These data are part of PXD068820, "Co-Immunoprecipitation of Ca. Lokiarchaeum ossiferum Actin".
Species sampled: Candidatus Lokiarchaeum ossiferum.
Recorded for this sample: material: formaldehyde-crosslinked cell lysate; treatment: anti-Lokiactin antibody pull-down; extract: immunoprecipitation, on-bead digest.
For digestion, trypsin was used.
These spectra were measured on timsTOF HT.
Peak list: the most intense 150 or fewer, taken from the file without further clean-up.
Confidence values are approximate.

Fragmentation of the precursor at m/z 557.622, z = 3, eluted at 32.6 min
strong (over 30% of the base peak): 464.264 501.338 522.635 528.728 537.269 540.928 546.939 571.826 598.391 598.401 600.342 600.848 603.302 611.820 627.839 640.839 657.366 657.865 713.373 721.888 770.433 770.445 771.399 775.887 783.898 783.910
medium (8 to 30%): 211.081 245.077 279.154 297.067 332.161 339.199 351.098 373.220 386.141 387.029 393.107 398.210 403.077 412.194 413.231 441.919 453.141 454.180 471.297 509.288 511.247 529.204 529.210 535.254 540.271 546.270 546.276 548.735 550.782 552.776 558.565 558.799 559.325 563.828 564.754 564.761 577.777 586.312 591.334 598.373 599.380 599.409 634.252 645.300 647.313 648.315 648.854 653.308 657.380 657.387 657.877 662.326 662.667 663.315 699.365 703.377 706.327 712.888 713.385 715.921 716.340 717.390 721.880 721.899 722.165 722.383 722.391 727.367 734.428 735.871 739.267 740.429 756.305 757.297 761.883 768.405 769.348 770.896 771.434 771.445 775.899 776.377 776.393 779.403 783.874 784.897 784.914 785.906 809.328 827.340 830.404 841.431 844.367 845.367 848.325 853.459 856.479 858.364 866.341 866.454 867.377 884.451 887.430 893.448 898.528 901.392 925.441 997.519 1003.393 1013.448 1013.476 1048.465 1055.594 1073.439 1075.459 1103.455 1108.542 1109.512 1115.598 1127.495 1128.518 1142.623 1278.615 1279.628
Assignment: NNENGPFKGDPALVAK
P(correct): 99%
Monoisotopic mass: 1669.8424 Da; Explained intensity: 25%; Cleavages seen: 9 of 15; From protein: 2-aminoethylphosphonate--pyruvate transaminase (NEF87_002045, A0ABY6HQH5); Residues: 310-325
Fragment matches: 657.366 y13^2+, 600.848 y12^2+ M+1, 600.342 y12^2+, 598.391 y6, 657.865 y13^2+ M+1, 501.338 y5, 571.826 y11^2+, 713.373 y14-17^2+, 528.728 b10-17^2+, 770.445 y8, 721.888 y14^2+, 756.305 b7-17, 727.367 b14^2+, 713.385 y14-18^2+ M+1, 211.081 b2-18, 529.204 b5, 648.854 y13-17^2+, 722.383 y14^2+ M+1, 712.888 y14-18^2+, 898.528 y9, 591.334 y12-18^2+